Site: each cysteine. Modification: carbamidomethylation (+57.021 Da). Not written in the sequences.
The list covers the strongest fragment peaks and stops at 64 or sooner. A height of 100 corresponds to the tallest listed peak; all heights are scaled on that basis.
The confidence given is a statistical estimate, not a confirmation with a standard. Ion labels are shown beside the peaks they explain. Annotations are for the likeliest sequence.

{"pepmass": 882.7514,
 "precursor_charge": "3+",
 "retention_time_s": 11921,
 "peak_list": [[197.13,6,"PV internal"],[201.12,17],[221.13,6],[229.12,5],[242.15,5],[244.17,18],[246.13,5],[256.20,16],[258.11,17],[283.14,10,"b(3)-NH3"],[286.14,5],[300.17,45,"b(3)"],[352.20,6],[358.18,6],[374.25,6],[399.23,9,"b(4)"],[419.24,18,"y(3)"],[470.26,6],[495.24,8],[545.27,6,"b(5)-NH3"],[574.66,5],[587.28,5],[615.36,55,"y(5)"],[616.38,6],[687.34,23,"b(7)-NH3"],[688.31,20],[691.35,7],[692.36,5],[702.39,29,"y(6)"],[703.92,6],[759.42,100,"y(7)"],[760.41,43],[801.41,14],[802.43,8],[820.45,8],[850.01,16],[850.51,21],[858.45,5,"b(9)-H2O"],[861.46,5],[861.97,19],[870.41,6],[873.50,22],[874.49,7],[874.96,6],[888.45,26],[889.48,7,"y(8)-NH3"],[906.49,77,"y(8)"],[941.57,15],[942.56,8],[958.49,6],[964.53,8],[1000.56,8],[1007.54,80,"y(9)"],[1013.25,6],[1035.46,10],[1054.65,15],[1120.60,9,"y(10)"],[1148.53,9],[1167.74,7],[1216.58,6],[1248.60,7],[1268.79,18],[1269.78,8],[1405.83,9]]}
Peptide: [Carbamyl]-AGKVYAAATEDMDCLTFGSPVLMR (confidence 90%)
Modifications: carbamylation on the N-terminus | Molecular formula: C113H180N30O37S3 | Calculated monoisotopic mass: 2645.2288 Da | Precursor error: +1.4 ppm | Intensity explained: 48% | Backbone bonds with an ion: 9 of 23 | From protein: Flap endonuclease 1 (FEN1, P39748) | Location: 169-192 | Taxon: Homo sapiens | Observed mass: 2645.232 Da

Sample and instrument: The sample was prepared from Homo sapiens. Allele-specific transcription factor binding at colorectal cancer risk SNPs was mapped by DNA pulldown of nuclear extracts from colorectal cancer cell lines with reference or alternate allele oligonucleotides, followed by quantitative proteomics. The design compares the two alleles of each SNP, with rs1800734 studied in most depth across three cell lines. Experimental condition: strain: LoVo. Peptides were generated by digestion with trypsin. The method of fragmentation was HCD.